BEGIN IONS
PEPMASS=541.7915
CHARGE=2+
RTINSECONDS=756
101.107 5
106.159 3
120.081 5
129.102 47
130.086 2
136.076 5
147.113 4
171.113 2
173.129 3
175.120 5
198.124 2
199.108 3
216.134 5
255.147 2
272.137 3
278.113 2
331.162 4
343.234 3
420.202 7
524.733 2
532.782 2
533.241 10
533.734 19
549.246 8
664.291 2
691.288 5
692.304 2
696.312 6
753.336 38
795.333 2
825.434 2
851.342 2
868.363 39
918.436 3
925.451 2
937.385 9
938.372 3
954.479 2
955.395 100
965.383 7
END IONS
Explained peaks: {"147.113": "y1 +K", "825.434": "y7", "954.479": "y8 +E", "129.102": "y1-H2O", "130.086": "y1-NH3", "216.134": "y2-H2O", "101.107": "a1", "532.782": "parent-H2O^2+", "136.076": "Y immonium"}
Potential peptides:
* KEDYVITSK	70%

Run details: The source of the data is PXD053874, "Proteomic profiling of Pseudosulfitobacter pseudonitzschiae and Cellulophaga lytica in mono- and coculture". The study covers Cellulophaga lytica and Pseudosulfitobacter pseudonitzschiae. Proteins were cut into peptides with trypsin. Peptides were fragmented with HCD and the spectra were recorded on Orbitrap Exploris 480.